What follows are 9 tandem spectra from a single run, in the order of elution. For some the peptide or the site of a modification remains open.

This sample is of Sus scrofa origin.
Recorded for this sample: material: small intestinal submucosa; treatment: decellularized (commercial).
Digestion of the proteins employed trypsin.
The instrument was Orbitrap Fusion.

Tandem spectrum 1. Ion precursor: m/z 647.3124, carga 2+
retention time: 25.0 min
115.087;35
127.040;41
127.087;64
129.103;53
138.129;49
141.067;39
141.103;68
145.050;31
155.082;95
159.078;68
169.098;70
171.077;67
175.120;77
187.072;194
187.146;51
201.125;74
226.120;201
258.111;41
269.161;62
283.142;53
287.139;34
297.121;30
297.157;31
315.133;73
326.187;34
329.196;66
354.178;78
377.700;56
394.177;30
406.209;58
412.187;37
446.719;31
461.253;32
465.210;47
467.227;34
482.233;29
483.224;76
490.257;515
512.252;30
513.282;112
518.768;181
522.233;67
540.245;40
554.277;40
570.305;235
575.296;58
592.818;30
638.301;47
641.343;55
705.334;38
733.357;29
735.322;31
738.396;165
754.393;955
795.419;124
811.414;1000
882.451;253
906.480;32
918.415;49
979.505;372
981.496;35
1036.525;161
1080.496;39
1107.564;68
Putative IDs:
1. GEAGPAGP(+15.99)AGP(+15.99)AGPR, probability 0.70
2. other, probability 0.30
Measured neutral mass: 1292.610 Da
Explained peaks:
y(1) +R: 175.12
y(3) +GP: 329.20
y(5) +P(+15.99)A: 513.28
y(6) +G: 570.31
y(7) +A: 641.34
y(8) +P(+15.99): 754.39
y(8)^2: 377.70
y(9) +G: 811.41
y(9)^2: 406.21
y(10) +A: 882.45
y(11) +P: 979.51
y(11)^2: 490.26
y(12) +G: 1036.53
y(12)^2: 518.77
y(13) +A: 1107.56
b(2) +GE: 187.07
b(3) +A: 258.11
b(4) +G: 315.13
b(5) +P: 412.19
b(6) +A: 483.22
b(7) +G: 540.25
b(4)-18: 297.12
b(5)-18: 394.18
b(6)-18: 465.21
b(7)-18: 522.23
a(2): 159.08
a(4): 287.14
a(7): 512.25
internal GP-28: 127.09
internal PA-28: 141.10
internal GP: 155.08
internal PA: 169.10
internal GP(+15.99): 171.08
internal AGP: 226.12
internal GPAG: 283.14
internal AGPA: 297.16
internal PAGP(+15.99)AG: 467.23

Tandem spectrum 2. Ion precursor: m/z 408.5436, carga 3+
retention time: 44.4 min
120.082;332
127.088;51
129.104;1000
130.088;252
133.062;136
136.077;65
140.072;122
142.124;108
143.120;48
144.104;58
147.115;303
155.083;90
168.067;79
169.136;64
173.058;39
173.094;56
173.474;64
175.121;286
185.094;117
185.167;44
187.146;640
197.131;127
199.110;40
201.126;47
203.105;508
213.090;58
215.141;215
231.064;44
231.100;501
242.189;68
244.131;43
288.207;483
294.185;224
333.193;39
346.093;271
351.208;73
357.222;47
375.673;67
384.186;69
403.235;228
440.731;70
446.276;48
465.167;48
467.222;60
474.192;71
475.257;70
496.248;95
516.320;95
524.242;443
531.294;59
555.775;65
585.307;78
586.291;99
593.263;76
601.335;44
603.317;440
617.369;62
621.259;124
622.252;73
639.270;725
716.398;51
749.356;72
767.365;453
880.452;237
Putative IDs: unknown
Measured neutral mass: 1222.609 Da

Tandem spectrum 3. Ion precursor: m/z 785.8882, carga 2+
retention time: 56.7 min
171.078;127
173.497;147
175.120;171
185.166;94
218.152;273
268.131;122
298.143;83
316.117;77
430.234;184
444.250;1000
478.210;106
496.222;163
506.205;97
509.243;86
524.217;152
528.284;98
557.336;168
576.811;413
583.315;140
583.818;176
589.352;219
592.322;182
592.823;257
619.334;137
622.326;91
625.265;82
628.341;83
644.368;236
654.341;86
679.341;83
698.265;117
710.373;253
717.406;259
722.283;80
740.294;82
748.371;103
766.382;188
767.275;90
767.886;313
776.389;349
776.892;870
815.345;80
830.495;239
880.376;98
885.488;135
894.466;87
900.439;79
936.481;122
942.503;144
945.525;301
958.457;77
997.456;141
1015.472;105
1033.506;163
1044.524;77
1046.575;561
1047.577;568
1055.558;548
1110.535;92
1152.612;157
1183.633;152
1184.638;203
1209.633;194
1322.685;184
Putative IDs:
1. EGEAHTDIQGPFLR selected as M+1, probability 0.99
Matched intensity: 43%; Measured neutral mass: 1569.762 Da (M+1 peak)
Explained peaks:
y(1) +R: 175.12
y(5): 589.35
y(6) +Q: 717.41
y(7) +I: 830.50
y(8) +D: 945.53
y(9) +T: 1046.58
y(10) +H: 1183.63
y(10)^2: 592.32
b(3) +EGE: 316.12
b(5) +AH: 524.22
b(6) +T: 625.27
b(7) +D: 740.29
y(10)-18^2: 583.32
b(5)-18: 506.21
b(7)-18: 722.28
a(5): 496.22
parent-18^2: 776.39
y(10)-18^2 M+1: 583.82
y(10)^2 M+1: 592.82
parent-18^2 M+1: 776.89
y(9) M+1: 1047.58
y(10) M+1: 1184.64

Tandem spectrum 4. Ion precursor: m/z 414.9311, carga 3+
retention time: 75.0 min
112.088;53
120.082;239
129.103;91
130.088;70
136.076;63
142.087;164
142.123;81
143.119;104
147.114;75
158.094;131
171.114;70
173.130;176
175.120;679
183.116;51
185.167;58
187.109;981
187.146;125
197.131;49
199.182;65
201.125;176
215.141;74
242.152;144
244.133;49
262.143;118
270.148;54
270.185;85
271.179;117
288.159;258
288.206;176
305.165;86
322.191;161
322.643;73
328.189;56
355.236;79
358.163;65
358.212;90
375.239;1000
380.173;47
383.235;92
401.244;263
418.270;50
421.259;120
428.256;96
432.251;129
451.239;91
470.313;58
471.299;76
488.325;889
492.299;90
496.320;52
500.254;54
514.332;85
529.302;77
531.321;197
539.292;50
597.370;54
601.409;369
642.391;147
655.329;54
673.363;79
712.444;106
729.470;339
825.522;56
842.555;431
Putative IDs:
1. LTK(+58.01)LQILSLR, probability 0.75
2. other, probability 0.25
Measured neutral mass: 1241.771 Da
Explained peaks:
y(1) +R: 175.12
y(2) +L: 288.21
y(3) +S: 375.24
y(4) +L: 488.33
y(5) +I: 601.41
y(6) +Q: 729.47
y(7) +L: 842.56
b(2) +LT: 215.14
b(3) +K(+58.01): 401.24
b(3)^2: 201.13
b(4) +L: 514.33
b(5) +Q: 642.39
y(1)-17: 158.09
y(2)-17: 271.18
y(3)-17: 358.21
y(4)-18: 470.31
y(4)-17: 471.30
y(6)-17: 712.44
y(7)-17: 825.52
b(2)-18: 197.13
b(3)-18: 383.24
b(4)-18: 496.32
a(2): 187.15
internal LQ: 242.15
internal TK(+58.01)-18: 270.15
internal TK(+58.01): 288.16
internal LQI: 355.24
internal K(+58.01)LQ: 428.26
internal TK(+58.01)LQ: 529.30
imm R-17: 112.09

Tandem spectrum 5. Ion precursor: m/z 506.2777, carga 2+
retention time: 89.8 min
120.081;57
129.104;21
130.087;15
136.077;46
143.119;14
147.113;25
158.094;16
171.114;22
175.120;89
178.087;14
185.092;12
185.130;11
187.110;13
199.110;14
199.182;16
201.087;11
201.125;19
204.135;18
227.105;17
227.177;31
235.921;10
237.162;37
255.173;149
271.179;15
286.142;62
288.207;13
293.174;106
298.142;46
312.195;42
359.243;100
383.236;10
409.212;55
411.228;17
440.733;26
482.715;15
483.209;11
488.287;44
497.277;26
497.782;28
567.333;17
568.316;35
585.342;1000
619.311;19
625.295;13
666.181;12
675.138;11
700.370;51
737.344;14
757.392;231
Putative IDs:
1. (+27.99)-ILGDPEALR, probability 0.85
2. other, probability 0.15
Matched intensity: 85%; Measured neutral mass: 1010.541 Da
Explained peaks:
y(1) +R: 175.12
y(2) +L: 288.21
y(3) +A: 359.24
y(4) +E: 488.29
y(5) +P: 585.34
y(5)^2: 293.17
y(6) +D: 700.37
y(7) +G: 757.39
b(2) +(+27.99)-IL: 255.17
b(3) +G: 312.20
y(1)-17: 158.09
y(2)-17: 271.18
y(5)-18: 567.33
y(5)-17: 568.32
b(2)-18: 237.16
b(4)-18: 409.21
a(2): 227.18
parent-18^2: 497.28
internal LG-28: 143.12
internal LG: 171.11
internal AL: 185.13
internal PE-28: 199.11
internal EA: 201.09
internal PE: 227.11
internal LGD: 286.14
internal PEA: 298.14
internal PEAL: 411.23
parent-18^2 M+1: 497.78

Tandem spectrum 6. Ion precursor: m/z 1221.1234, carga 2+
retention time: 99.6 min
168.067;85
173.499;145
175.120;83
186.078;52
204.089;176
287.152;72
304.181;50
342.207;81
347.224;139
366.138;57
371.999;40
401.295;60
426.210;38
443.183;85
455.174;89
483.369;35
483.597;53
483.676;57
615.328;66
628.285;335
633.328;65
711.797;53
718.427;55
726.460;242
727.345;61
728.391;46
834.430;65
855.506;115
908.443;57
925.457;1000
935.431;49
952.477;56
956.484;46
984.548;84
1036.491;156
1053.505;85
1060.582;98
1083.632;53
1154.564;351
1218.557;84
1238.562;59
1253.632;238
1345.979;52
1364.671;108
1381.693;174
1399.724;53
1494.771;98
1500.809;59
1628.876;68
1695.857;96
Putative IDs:
1. LLDFGSLSNLQVTQPTVGM(+31.99)NFK, probability 0.85
2. other, probability 0.15
Matched intensity: 55%; Measured neutral mass: 2440.232 Da
Explained peaks:
y(5): 628.29
y(6) +V: 727.35
y(8) +PT: 925.46
y(9) +Q: 1053.51
y(10) +T: 1154.56
y(11) +V: 1253.63
y(12) +Q: 1381.69
y(13) +L: 1494.77
y(15) +SN: 1695.86
b(3) +LLD: 342.21
b(6) +FGS: 633.33
b(10): 1060.58
y(8)-17: 908.44
y(9)-17: 1036.49
y(12)-17: 1364.67
b(6)-18: 615.33
b(7)-18: 728.39

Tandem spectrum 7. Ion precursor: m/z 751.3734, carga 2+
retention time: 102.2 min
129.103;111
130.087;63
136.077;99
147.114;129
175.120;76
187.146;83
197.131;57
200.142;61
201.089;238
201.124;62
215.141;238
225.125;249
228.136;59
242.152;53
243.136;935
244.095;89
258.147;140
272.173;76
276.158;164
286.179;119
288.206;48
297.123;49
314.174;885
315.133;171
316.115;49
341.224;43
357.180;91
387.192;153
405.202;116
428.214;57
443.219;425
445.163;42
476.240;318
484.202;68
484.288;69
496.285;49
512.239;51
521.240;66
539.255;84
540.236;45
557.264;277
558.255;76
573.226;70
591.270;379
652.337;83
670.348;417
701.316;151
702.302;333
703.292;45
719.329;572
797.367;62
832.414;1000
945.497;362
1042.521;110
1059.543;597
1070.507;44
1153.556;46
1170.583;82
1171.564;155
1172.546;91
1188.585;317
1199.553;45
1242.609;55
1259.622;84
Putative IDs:
1. (+27.99)-TLAENLIQDAEEK, probability 0.85
2. other, probability 0.15
Matched intensity: 88%; Measured neutral mass: 1500.732 Da
Explained peaks:
y(1) +K: 147.11
y(2) +E: 276.16
y(3) +E: 405.20
y(4) +A: 476.24
y(5) +D: 591.27
y(6) +Q: 719.33
y(7) +I: 832.41
y(8) +L: 945.50
y(9) +N: 1059.54
y(10) +E: 1188.59
y(11) +A: 1259.62
b(2) +(+27.99)-TL: 243.14
b(3) +A: 314.17
b(4) +E: 443.22
b(5) +N: 557.26
b(6) +L: 670.35
y(1)-18: 129.10
y(1)-17: 130.09
y(2)-18: 258.15
y(3)-18: 387.19
y(6)-18: 701.32
y(6)-17: 702.30
y(9)-17: 1042.52
y(10)-18: 1170.58
y(10)-17: 1171.56
y(11)-17: 1242.61
b(2)-18: 225.13
b(5)-18: 539.26
b(5)-17: 540.24
b(6)-18: 652.34
a(2): 215.14
a(3): 286.18
internal NL-28: 200.14
internal AE: 201.09
internal NL: 228.14
internal IQ: 242.15
internal EN: 244.10
internal AEN-18: 297.12
internal AEN: 315.13
internal DAE: 316.12
internal NLI: 341.22
internal ENL: 357.18
internal DAEE: 445.16

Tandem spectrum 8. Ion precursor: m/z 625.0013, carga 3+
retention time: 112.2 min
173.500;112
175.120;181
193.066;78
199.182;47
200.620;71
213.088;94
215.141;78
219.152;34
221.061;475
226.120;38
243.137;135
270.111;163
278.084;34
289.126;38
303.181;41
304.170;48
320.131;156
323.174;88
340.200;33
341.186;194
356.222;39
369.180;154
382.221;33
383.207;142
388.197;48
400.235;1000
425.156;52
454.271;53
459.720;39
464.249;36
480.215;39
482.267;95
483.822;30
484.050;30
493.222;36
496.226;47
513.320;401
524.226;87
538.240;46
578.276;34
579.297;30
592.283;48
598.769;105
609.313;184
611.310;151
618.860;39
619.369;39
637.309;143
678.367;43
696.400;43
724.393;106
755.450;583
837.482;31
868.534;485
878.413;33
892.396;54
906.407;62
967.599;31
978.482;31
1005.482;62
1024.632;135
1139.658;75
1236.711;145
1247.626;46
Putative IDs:
1. GM(+31.99)VFGIPDGVLELIPQR, probability 0.90
Matched intensity: 79%; Measured neutral mass: 1871.982 Da
Explained peaks:
y(1) +R: 175.12
y(2) +Q: 303.18
y(3) +P: 400.24
y(3)^2: 200.62
y(4) +I: 513.32
y(6) +EL: 755.45
y(7) +L: 868.53
y(8) +V: 967.60
y(9) +G: 1024.63
y(10) +D: 1139.66
y(11) +P: 1236.71
y(11)^2: 618.86
b(2) +GM(+31.99): 221.06
b(3) +V: 320.13
b(5) +FG: 524.23
b(6) +I: 637.31
b(9) +PDG: 906.41
b(10) +V: 1005.48
b(12) +LE: 1247.63
y(3)-18: 382.22
y(3)-17: 383.21
a(2): 193.07
a(5): 496.23
a(6): 609.31
a(9): 878.41
internal PD: 213.09
internal LE-28: 215.14
internal PQ: 226.12
internal LE: 243.14
internal PDG: 270.11
internal VFG: 304.17
internal LEL: 356.22
internal PDGV: 369.18
internal PDGVL: 482.27
internal PDGVLE: 611.31

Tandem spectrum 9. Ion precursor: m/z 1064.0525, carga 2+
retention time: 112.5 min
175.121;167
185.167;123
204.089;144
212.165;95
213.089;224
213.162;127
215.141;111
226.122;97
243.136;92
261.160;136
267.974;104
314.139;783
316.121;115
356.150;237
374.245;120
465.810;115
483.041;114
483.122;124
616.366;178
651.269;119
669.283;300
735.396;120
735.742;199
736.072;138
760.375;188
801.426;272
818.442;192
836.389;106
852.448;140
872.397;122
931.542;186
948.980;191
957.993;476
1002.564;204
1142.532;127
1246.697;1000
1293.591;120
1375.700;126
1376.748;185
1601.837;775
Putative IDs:
1. VLPDTPEEPFALW(+15.99)EILNK, probability 0.90
Matched intensity: 71%; Measured neutral mass: 2126.090 Da
Explained peaks:
y(2) +NK: 261.16
y(3) +L: 374.25
y(5) +EI: 616.37
y(6) +W(+15.99): 818.44
y(7) +L: 931.54
y(8) +A: 1002.56
y(10) +PF: 1246.70
y(11) +E: 1375.70
y(13) +PE: 1601.84
y(13)^2: 801.43
y(16)^2 +PDT: 957.99
b(2) +VL: 213.16
y(16)-18^2: 948.98
a(2): 185.17
internal PD: 213.09
internal EI-28: 215.14
internal EI: 243.14
internal PDT: 314.14
internal PEE: 356.15
internal PDTPEE: 669.28
internal PFALW(+15.99)E: 760.38